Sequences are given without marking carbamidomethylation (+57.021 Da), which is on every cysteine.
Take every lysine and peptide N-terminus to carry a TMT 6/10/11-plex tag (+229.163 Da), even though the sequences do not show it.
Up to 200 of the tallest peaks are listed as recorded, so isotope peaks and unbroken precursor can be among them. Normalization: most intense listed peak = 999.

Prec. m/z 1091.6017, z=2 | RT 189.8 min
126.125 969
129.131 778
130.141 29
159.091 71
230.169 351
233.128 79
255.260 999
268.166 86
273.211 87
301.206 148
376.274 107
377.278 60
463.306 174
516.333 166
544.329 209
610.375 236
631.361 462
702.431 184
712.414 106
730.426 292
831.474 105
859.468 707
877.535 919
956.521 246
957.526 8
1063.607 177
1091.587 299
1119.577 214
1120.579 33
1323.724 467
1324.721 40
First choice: ASGVSVEPYWPGLFSK (very high)
Modifications: only the fixed ones
Precursor mass error: +0.6 ppm
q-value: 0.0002
Protein's organism: Mytilus galloprovincialis
Measured neutral mass: 2181.189 Da
Residues the ladder does not order: S2-V4, P11-L13
Matched peaks:
m/z 376.274: y_1 +K
m/z 463.306: y_2 +S
m/z 610.375: y_3 +F
m/z 877.535: y_6 +PGL
m/z 1063.607: y_7 +W
m/z 1323.724: y_9 +PY
m/z 301.206: b_1 +A
m/z 544.329: b_4 +SGV
m/z 631.361: b_5 +S
m/z 730.426: b_6 +V
m/z 859.468: b_7 +E
m/z 956.521: b_8 +P
m/z 1119.577: b_9 +Y
m/z 712.414: b_6-18
m/z 273.211: a_1
m/z 516.333: a_4
m/z 702.431: a_6
m/z 831.474: a_7
m/z 1091.587: a_9
m/z 268.166: int PGL
m/z 159.091: immonium W
m/z 230.169: cleaved tag
m/z 126.125: reporter
m/z 129.131: reporter
m/z 130.141: reporter
m/z 377.278: y_1+i
m/z 957.526: b_8+i
m/z 1120.579: b_9+i
m/z 1324.721: y_9+i

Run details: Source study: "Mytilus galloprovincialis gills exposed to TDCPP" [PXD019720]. Species: Mytilus galloprovincialis. Sample details: run type: fraction series; material: gills; mixed conditions: control, solvent control (acetone) and TDCPP 10 µg/L at 7 and 28 days; extract: high pH reversed-phase peptide fraction; fraction: fraction 7. The proteins had been digested by trypsin. Note that the instrument was LTQ Orbitrap Elite.